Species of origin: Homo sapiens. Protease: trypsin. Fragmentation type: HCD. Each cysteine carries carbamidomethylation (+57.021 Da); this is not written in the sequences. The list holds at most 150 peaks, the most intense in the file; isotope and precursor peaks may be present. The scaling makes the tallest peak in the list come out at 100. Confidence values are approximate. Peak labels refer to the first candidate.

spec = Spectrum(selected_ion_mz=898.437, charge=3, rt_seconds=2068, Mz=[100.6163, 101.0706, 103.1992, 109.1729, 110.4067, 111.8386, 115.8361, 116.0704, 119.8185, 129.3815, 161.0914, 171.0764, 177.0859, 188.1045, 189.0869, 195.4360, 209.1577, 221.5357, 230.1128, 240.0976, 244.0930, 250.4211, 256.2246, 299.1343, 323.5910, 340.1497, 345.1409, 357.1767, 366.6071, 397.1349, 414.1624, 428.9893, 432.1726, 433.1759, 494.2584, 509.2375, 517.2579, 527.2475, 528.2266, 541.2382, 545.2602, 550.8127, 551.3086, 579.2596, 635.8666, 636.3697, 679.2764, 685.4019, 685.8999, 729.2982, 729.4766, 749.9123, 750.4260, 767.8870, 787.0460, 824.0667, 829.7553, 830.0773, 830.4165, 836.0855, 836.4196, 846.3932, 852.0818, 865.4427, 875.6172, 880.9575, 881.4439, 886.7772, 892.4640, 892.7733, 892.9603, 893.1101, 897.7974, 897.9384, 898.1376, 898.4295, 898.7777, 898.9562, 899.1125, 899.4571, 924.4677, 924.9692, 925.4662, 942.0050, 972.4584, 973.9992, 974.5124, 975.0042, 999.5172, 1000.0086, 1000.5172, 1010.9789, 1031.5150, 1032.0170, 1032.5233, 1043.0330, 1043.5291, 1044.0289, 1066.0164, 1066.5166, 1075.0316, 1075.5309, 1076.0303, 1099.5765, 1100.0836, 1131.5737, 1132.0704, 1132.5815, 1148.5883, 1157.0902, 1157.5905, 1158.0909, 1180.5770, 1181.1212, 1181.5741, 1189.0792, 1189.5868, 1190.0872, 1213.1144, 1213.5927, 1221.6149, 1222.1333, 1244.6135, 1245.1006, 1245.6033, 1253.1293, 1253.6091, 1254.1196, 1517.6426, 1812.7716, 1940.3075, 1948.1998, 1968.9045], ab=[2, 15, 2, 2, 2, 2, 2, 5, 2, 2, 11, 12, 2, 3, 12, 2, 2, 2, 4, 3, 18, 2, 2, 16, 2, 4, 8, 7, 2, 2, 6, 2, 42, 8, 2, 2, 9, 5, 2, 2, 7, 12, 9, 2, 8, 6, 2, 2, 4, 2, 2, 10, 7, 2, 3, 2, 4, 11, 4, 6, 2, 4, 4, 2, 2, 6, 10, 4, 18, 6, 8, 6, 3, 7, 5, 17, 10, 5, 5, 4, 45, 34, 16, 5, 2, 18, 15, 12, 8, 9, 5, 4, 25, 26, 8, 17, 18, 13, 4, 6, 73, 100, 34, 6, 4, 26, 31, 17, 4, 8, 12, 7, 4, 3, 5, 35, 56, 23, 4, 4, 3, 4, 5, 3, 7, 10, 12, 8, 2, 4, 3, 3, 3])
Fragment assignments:
mz,ion
550.81,y9++
635.87,y11++ +GI
685.40,y12++ +V
749.91,y13++ +E
880.96,y15++ +M(ox)D
924.47,y16++ +S
974.00,y17++ +V
1031.52,y18++ +D
1075.03,y19++ +S
1131.57,y20++ +L
1189.08,y21++ +D
1253.13,y22++ +Q
189.09,b2 +ST
432.17,b4 +QD
545.26,b5 +L
846.39,b8 +SDV
892.46,y16-CH4SO++
942.01,y17-CH4SO++
999.52,y18-CH4SO++
1043.03,y19-CH4SO++
1066.02,y19-H2O++
1066.52,y19-NH3++
1099.58,y20-CH4SO++
1157.09,y21-CH4SO++
1180.58,y21-NH3++
1244.61,y22-NH3++
171.08,b2-H2O
299.13,b3-H2O
414.16,b4-H2O
527.25,b5-H2O
528.23,b5-NH3
729.30,b7-H2O
161.09,a2
517.26,a5
892.77,precursor-NH3+++
230.11,internal TQ
244.09,internal QD
345.14,internal TQD
357.18,internal QDL
101.07,imm. Q
433.18,b4 iso1
636.37,y11++ iso1
892.96,y16-CH4SO++ iso1
893.11,precursor-NH3+++ iso1
924.97,y16++ iso1
925.47,y16++ iso2
1032.02,y18++ iso1
1032.52,y18++ iso2
1043.53,y19-CH4SO++ iso1
1044.03,y19-CH4SO++ iso2
1075.53,y19++ iso1
1076.03,y19++ iso2
1100.08,y20-CH4SO++ iso1
1132.07,y20++ iso1
1132.58,y20++ iso2
1157.59,y21-CH4SO++ iso1
1158.09,y21-CH4SO++ iso2
1189.59,y21++ iso1
1190.09,y21++ iso2
Peptide: STQDLSDVSM(ox)DEVGIPLRNTERSK
Estimated probability: 99%
Molecular formula: C109H185N33O44S
Calculated monoisotopic mass: 2692.2974 Da
Species: Homo sapiens
Neutral mass: 2692.289 Da